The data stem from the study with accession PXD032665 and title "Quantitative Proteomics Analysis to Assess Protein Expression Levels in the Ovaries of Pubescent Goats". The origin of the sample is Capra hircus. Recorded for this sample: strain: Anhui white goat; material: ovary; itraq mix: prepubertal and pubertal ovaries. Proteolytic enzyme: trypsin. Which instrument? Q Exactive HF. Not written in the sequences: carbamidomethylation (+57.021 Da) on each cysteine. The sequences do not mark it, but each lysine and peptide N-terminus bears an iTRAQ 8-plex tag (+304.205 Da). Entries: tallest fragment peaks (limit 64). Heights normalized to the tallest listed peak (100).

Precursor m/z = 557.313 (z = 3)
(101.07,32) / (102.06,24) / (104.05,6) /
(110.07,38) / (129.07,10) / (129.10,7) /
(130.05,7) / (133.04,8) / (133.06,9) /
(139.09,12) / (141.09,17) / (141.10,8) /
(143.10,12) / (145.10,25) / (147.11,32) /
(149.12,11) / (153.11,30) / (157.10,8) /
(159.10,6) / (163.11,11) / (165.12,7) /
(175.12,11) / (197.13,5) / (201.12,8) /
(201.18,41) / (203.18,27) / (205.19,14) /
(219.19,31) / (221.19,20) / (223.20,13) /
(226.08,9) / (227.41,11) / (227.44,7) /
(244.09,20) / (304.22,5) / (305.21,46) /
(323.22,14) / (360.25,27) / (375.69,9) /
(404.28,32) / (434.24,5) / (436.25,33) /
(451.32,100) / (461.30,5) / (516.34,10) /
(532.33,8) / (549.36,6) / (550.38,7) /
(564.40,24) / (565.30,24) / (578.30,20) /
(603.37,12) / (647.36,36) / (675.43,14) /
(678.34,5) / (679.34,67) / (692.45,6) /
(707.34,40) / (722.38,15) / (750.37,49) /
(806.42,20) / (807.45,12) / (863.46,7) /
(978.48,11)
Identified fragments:
101.07  imm(Q)
102.06  imm(E)
104.05  imm(M)
305.21  intact tag
436.25  b1
451.32  y1
564.40  y2
565.30  b2
675.43  y3-NH3
679.34  b3
692.45  y3
722.38  a4
750.37  b4
863.46  b5
978.48  b6
Best match: MENALDQLK, 0.99
Calculated monoisotopic mass: 1668.9330 Da
Share of listed intensity explained: 38%
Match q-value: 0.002
Order taken from the database: none